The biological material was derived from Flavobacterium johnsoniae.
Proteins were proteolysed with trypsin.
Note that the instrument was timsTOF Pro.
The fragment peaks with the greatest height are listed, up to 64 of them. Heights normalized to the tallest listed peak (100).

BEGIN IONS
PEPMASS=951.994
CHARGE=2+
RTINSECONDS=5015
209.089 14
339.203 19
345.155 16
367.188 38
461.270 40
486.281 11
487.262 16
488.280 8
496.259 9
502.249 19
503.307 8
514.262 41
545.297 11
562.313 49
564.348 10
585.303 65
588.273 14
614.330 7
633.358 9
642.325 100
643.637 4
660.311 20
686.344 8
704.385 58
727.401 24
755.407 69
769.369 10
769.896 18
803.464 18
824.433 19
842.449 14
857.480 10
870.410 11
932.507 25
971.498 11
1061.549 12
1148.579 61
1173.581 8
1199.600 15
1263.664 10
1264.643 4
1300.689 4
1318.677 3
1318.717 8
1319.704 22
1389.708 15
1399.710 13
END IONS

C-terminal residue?
Lysine (K)

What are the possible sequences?
[Gln->pyro-Glu]-QAALFAGLSEEVAATTVNK [99%]

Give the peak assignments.
ion	m/z
y4+	461.270
b5-H2O+	496.259
b5+	514.262
y5-NH3+	545.297
y5+	562.313
b6+	585.303
a7+	614.330
y6+	633.358
b7+	642.325
y7+	704.385
b8+	755.407
y8+	803.464
b9-H2O+	824.433
b9+	842.449
y9+	932.507
b10+	971.498
y10+	1061.549
y11+	1148.579
b12+	1199.600
y13-H2O+	1300.689
y13+	1318.677
y14+	1389.708

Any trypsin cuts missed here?
None were missed.

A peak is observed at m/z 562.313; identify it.
The annotation at m/z 562.313 is y5+, which stands for the last 5 residues (TTVNK), charge 1+.

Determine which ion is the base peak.
The m/z 642.325 peak is b7+, meaning the first 7 residues (QAALFAG), charge 1+.

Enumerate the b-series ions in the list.
b5, b6, b7, b8, b9, b10 and b12.